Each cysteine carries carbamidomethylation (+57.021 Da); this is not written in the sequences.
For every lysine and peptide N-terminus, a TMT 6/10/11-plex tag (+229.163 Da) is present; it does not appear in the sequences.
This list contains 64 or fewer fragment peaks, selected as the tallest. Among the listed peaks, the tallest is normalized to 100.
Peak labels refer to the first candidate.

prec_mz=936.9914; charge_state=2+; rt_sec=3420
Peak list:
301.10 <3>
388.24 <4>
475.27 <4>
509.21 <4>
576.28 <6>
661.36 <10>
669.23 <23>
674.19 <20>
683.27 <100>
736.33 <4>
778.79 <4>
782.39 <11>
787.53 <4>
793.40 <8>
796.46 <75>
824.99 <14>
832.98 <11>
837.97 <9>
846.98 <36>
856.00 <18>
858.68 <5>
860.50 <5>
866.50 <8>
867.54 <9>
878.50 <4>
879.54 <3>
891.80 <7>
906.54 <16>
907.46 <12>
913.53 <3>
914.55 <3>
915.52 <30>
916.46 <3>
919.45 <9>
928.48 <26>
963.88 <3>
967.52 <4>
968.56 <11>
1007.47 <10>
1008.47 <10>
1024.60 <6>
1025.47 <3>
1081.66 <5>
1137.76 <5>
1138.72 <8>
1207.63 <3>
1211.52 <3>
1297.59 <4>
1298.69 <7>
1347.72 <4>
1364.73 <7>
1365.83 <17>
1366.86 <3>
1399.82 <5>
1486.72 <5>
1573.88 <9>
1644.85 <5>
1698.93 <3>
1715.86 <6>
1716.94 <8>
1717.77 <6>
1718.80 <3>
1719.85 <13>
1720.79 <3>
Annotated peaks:
- b1, 301.10
- b2, 388.24
- b3, 475.27
- y4, 509.21
- b4, 576.28
- b9²⁺, 683.27
- b5, 736.33
- b6, 793.40
- y5, 866.50
- a7, 878.50
- b7, 906.54
- y6, 967.52
- b8, 1007.47
- y8, 1137.76
- y9, 1297.59
- b9-NH3, 1347.72
- b9, 1364.73
- b11-NH3, 1573.88
Best match: ASSTCGLTKPETY, 99%
Formula: C75[13C]8H135N17[15N]2O27S
Calculated monoisotopic mass: 1871.9705 Da
Bond coverage: 9 of 12
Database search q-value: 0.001
Protein's organism: Homo sapiens

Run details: The sample is from Homo sapiens. Conditions of this sample: fraction: 2. Digestion: trypsin. The instrument in this experiment was Orbitrap Fusion Lumos; ions were fragmented by CID. Fragment m/z values are accurate only to about 0.5.